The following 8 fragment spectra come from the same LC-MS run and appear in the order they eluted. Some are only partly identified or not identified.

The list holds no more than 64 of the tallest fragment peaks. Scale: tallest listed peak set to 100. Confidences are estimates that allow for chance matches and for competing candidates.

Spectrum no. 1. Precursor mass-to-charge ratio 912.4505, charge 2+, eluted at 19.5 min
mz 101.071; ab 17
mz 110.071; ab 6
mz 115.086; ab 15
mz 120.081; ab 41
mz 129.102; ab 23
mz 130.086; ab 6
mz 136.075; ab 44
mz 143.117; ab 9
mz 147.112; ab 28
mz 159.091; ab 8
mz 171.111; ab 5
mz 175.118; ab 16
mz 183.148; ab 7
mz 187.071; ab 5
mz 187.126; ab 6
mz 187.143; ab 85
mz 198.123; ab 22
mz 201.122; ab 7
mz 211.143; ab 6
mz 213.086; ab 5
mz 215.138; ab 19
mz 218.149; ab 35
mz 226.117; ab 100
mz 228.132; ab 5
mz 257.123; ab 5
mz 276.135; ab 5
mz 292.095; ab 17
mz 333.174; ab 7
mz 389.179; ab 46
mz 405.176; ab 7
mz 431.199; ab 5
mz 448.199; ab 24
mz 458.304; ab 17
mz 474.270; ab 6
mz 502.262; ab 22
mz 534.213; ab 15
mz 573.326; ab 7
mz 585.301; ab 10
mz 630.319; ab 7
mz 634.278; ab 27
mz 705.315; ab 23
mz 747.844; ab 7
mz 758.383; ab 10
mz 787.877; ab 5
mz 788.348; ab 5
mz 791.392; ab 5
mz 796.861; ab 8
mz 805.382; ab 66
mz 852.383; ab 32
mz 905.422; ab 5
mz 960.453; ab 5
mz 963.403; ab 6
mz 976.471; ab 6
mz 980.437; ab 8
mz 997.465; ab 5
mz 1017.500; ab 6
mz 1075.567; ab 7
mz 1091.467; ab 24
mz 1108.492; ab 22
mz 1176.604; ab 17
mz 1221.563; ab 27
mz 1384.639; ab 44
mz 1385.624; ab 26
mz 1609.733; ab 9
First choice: TIPQYLQQFAWDDAK (99%)
Monoisotopic mass: 1822.8890 Da
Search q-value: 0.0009
Peak assignments: {"y1": 147.11, "y2": 218.15, "y3": 333.17, "y4": 448.20, "y5": 634.28, "y6": 705.32, "y7": 852.38, "y8": 980.44, "y9": 1108.49, "y10": 1221.56, "y11": 1384.64, "y13": 1609.73, "y13(2+)": 805.38, "b2": 215.14, "y1-18": 129.10, "y1-17": 130.09, "y2-17": 201.12, "y8-17": 963.40, "y9-17": 1091.47, "y12-18(2+)": 747.84, "y13-17(2+)": 796.86, "b5-18": 585.30, "a2": 187.14, "internal-IP-28": 183.15, "internal-DA": 187.07, "internal-PQ-28": 198.12, "internal-IP": 211.14, "internal-PQ": 226.12, "internal-QQ": 257.12, "internal-PQY": 389.18, "internal-IPQY": 502.26, "internal-PQYLQ": 630.32, "imm. Q": 101.07, "imm. F": 120.08, "imm. Y": 136.08, "imm. W": 159.09}

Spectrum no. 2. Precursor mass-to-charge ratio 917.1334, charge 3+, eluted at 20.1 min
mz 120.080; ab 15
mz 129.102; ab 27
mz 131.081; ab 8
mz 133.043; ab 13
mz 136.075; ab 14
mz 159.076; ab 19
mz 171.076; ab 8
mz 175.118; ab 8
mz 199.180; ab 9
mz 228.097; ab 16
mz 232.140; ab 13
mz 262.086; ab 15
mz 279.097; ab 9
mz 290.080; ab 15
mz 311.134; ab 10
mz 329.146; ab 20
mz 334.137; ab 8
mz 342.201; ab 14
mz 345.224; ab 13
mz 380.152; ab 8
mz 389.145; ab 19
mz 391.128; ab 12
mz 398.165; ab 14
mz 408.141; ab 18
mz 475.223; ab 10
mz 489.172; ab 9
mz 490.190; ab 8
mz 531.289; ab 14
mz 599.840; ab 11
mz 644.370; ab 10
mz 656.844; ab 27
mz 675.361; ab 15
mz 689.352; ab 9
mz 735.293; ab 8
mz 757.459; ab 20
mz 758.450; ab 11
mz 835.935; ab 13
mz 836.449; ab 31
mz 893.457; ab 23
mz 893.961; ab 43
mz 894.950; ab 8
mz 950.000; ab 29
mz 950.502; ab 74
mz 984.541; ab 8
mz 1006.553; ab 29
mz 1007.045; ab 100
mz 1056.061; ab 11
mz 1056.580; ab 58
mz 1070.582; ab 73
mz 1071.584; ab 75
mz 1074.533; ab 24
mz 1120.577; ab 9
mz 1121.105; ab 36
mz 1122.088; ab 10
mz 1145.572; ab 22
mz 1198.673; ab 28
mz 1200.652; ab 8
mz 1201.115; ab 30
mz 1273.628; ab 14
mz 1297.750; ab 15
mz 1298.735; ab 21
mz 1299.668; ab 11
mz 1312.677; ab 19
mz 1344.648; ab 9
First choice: ASSTC[Carbamidomethyl]EVILDNC[Carbamidomethyl]VVKPTDILGELGR isolated at M+3 (95%)
Monoisotopic mass: 2745.3677 Da
Peak assignments: {"y1": 175.12, "y2": 232.14, "y3": 345.22, "y5": 531.29, "y6": 644.37, "y7": 757.46, "y10": 1070.58, "y11": 1198.67, "y11(2+)": 599.84, "y12": 1297.75, "y15(2+)": 835.94, "y16(2+)": 893.46, "y17(2+)": 950.00, "y18(2+)": 1006.55, "y19(2+)": 1056.06, "b2": 159.08, "b7": 735.29, "b3-18": 228.10, "b4-18": 329.15, "b5-18": 489.17, "a2": 131.08, "internal-EVI": 342.20, "internal-C[Carbamidomethyl]EV": 389.15, "internal-TC[Carbamidomethyl]E": 391.13, "imm. C(cam)": 133.04, "y16(2+) 13C": 893.96, "y17(2+) 13C": 950.50, "y10 13C": 1071.58}

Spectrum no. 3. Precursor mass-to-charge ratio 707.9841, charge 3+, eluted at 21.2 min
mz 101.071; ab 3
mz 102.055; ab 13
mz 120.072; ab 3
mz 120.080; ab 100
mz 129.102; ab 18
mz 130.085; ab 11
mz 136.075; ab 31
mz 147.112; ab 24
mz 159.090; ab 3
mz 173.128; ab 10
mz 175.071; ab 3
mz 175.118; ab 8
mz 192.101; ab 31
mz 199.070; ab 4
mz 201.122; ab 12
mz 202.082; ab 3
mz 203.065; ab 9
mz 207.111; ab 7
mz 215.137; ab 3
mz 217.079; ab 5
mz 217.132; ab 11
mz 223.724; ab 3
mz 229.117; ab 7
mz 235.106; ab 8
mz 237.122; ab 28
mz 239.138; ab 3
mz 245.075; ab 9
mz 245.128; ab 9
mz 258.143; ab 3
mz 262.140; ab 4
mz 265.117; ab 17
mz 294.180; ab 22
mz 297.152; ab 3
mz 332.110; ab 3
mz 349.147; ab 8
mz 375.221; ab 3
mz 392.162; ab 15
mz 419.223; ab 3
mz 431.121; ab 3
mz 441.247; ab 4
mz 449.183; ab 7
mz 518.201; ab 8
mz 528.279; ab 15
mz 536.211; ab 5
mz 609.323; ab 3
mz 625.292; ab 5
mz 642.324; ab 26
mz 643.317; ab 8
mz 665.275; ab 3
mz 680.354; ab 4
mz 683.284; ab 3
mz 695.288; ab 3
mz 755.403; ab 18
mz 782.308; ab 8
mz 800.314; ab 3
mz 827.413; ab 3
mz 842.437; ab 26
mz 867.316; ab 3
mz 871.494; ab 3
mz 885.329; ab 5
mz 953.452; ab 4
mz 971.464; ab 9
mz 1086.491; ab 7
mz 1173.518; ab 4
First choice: YTPFM[Oxidation]GSFSDESLNSFFK isolated at M+2 (99%)
Monoisotopic mass: 2118.9245 Da
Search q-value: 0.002
Peak assignments: {"y1": 147.11, "y2": 294.18, "y3": 441.25, "y4": 528.28, "y5": 642.32, "y6": 755.40, "y7": 842.44, "y9": 1086.49, "b2": 265.12, "b7": 800.31, "y1-18": 129.10, "y1-17": 130.09, "y5-17": 625.29, "b6-18": 695.29, "b7-18": 782.31, "a2": 237.12, "internal-SL-28": 173.13, "internal-SD-28": 175.07, "internal-ES-18": 199.07, "internal-SL": 201.12, "internal-NS": 202.08, "internal-SD": 203.07, "internal-SF-28": 207.11, "internal-ES": 217.08, "internal-PF-28": 217.13, "internal-SF": 235.11, "internal-DE": 245.08, "internal-PF": 245.13, "internal-NSF": 349.15, "internal-PFM[Oxidation]": 392.16, "internal-PFM[Oxidation]G": 449.18, "internal-PFM[Oxidation]GS": 536.21, "internal-PFM[Oxidation]GSF": 683.28, "imm. E": 102.06, "imm. F": 120.08, "imm. Y": 136.08}

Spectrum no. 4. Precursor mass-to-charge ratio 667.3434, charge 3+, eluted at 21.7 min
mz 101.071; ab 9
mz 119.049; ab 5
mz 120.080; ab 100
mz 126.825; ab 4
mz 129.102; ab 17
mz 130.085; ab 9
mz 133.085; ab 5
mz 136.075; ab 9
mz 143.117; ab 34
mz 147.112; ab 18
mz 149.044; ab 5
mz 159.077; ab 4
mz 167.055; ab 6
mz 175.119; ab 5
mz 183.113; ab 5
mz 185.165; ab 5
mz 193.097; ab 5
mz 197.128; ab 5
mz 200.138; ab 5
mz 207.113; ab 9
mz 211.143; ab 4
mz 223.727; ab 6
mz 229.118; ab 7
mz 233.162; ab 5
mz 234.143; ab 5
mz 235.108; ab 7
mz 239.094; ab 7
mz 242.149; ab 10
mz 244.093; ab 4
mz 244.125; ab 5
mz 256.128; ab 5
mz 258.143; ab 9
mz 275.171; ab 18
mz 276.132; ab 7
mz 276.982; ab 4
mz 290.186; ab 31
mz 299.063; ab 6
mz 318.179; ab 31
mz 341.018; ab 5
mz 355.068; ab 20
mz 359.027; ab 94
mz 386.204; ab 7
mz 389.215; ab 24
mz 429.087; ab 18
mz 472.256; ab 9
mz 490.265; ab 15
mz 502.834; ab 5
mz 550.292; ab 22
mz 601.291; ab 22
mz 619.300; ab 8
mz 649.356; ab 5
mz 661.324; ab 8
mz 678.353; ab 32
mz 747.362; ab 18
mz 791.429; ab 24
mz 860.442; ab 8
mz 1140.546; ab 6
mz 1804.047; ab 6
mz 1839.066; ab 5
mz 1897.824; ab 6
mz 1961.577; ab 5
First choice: [Carbamidomethyl]-IFATEQLDSFLQFQQK (70%)
Peak assignments: {"y1": 147.11, "y2": 275.17, "y4": 550.29, "y5": 678.35, "y6": 791.43, "y9": 1140.55, "b2": 318.18, "b3": 389.22, "b4": 490.27, "b5": 619.30, "b6": 747.36, "b7": 860.44, "y1-18": 129.10, "y1-17": 130.09, "y2-17": 258.14, "y3-17": 386.20, "y5-17": 661.32, "b4-18": 472.26, "b5-18": 601.29, "a1": 143.12, "a2": 290.19, "internal-LD": 229.12, "internal-QL": 242.15, "internal-QF": 276.13, "imm. Q": 101.07, "imm. F": 120.08}

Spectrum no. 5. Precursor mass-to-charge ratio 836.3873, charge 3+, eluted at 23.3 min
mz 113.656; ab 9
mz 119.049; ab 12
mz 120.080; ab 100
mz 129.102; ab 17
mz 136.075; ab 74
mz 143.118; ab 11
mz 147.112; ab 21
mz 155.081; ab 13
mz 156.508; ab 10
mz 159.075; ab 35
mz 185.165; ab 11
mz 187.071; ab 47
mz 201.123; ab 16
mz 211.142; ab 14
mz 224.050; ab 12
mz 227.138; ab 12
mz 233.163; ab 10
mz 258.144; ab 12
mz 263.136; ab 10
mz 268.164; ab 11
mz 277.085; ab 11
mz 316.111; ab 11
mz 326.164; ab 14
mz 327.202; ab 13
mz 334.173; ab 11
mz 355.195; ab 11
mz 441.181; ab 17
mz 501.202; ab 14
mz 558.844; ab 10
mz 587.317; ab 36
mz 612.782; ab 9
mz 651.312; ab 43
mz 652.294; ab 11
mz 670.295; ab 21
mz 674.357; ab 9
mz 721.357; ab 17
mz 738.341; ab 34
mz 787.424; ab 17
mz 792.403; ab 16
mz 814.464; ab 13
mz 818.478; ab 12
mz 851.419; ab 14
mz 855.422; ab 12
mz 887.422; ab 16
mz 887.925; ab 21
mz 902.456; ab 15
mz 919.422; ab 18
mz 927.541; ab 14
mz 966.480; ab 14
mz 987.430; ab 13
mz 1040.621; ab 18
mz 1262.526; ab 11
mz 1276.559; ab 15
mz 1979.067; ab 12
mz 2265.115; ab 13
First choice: GEEPSGLPGLFFM[Oxidation]YDLSPIMM[Dioxidation]K (20%); GEEPSGLPGLFFM[Oxidation]YDLSPIM[Dioxidation]MK (20%)
The doubt is over which residue is modified.
Peak assignments, assuming the first: {"y1": 147.11, "y3": 441.18, "y5": 651.31, "y5(2+)": 326.16, "y6": 738.34, "y7": 851.42, "y8": 966.48, "y10": 1276.56, "y15(2+)": 919.42, "b2": 187.07, "b3": 316.11, "b7": 670.30, "y1-18": 129.10, "y15-64(2+)": 887.42, "b7-18": 652.29, "a2": 159.08, "internal-PG": 155.08, "internal-LS": 201.12, "internal-LP": 211.14, "internal-SGL": 258.14, "internal-GLP": 268.16, "internal-PSGL": 355.20, "imm. F": 120.08, "imm. Y": 136.08, "y15-64(2+) 13C": 887.93}

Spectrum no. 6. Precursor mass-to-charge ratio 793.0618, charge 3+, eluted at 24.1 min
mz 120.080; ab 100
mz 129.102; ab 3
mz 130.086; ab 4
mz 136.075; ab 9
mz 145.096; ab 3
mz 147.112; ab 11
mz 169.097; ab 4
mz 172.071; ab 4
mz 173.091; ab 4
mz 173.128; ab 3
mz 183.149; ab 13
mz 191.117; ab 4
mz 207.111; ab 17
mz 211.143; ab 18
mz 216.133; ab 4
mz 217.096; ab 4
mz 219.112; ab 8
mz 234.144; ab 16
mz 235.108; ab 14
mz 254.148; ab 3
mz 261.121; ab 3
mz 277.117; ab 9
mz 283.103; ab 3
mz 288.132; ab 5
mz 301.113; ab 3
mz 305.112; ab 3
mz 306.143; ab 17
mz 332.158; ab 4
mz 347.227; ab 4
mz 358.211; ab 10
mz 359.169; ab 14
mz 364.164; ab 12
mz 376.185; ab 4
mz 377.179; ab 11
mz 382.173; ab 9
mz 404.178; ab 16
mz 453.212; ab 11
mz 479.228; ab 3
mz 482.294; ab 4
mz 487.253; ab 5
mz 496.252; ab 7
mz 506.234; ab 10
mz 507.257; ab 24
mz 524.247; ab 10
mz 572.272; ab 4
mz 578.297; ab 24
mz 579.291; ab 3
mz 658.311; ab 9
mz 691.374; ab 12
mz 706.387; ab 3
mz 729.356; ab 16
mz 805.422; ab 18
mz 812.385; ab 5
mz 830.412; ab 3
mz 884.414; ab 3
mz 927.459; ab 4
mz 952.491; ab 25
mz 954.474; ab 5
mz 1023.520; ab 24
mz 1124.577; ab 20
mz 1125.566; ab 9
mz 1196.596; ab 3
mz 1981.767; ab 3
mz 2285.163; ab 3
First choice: FSFAAPLFEGNATAFNLAC[Carbamidomethyl]LSK isolated at M+1 (98%)
Monoisotopic mass: 2375.1620 Da
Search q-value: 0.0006
Peak assignments: {"y1": 147.11, "y2": 234.14, "y3": 347.23, "y4": 507.26, "y5": 578.30, "y6": 691.37, "y7": 805.42, "y8": 952.49, "y9": 1023.52, "y10": 1124.58, "b2": 235.11, "b3": 382.17, "b4": 453.21, "b5": 524.25, "y1-18": 129.10, "y1-17": 130.09, "y2-18": 216.13, "b2-18": 217.10, "b3-18": 364.16, "b5-18": 506.23, "a2": 207.11, "a5": 496.25, "internal-AT-28": 145.10, "internal-AP": 169.10, "internal-GN": 172.07, "internal-AT": 173.09, "internal-PL-28": 183.15, "internal-FA-28": 191.12, "internal-PL": 211.14, "internal-FA": 219.11, "internal-FE": 277.12, "internal-EGN-18": 283.10, "internal-SFA-18": 288.13, "internal-EGN": 301.11, "internal-SFA": 306.14, "internal-PLF": 358.21, "internal-SFAA": 377.18, "internal-PLFE": 487.25, "imm. F": 120.08}

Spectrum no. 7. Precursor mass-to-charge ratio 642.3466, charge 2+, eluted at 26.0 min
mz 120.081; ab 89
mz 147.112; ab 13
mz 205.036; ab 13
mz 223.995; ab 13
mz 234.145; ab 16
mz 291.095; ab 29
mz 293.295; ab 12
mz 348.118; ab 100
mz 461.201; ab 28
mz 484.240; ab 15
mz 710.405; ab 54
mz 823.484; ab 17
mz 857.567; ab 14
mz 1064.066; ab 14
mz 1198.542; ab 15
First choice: [Formyl]-DFGLLLISYSK (90%)
Monoisotopic mass: 1282.6809 Da
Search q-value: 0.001
Peak assignments: {"y1": 147.11, "y2": 234.15, "y4": 484.24, "y6": 710.41, "y7": 823.48, "b2": 291.10, "b3": 348.12, "b4": 461.20, "imm. F": 120.08}

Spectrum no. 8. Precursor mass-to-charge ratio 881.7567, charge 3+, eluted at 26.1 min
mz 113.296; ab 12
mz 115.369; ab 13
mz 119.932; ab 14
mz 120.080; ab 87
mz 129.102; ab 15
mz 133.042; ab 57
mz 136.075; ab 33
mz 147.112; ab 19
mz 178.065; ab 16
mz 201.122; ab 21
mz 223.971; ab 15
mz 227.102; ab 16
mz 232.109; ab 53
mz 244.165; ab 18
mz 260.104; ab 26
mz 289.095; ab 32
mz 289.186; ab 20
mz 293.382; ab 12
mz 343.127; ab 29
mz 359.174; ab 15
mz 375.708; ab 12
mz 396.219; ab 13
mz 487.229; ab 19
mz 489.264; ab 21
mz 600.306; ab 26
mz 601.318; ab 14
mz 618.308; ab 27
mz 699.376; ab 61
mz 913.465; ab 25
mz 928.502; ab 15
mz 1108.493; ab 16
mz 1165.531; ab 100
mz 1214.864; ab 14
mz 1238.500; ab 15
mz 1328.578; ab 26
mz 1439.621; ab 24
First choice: C[Carbamidomethyl]VVGALVVDIC[Carbamidomethyl]QYGDDFIEAEAAK isolated at M+1 (99%)
Monoisotopic mass: 2641.2404 Da
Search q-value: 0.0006
Peak assignments: {"y1": 147.11, "y3": 289.19, "y5": 489.26, "y6": 618.31, "y10": 1108.49, "y11": 1165.53, "y12": 1328.58, "b2": 260.10, "b3": 359.17, "b5": 487.23, "b6": 600.31, "b7": 699.38, "b9": 913.47, "y1-18": 129.10, "y2-17": 201.12, "y13-17": 1439.62, "a1": 133.04, "a2": 232.11, "internal-C[Carbamidomethyl]Q": 289.10, "imm. F": 120.08, "imm. Y": 136.08}

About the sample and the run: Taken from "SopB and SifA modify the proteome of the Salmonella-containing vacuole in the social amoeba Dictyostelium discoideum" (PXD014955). Species in the dataset: Dictyostelium discoideum and Salmonella enterica subsp. enterica serovar Typhimurium str. 14028S. The study asks how the Salmonella Typhimurium effectors SopB and SifA remodel the Salmonella-containing vacuole in the amoeba Dictyostelium discoideum. Fractions enriched in the vacuoles were isolated from amoebae infected with wild-type, sopB or sifA bacteria and analysed by gel-fractionated shotgun proteomics. Sample details: fraction: gel slice 6. The proteins underwent trypsin digestion. Which instrument and fragmentation? Q Exactive and HCD.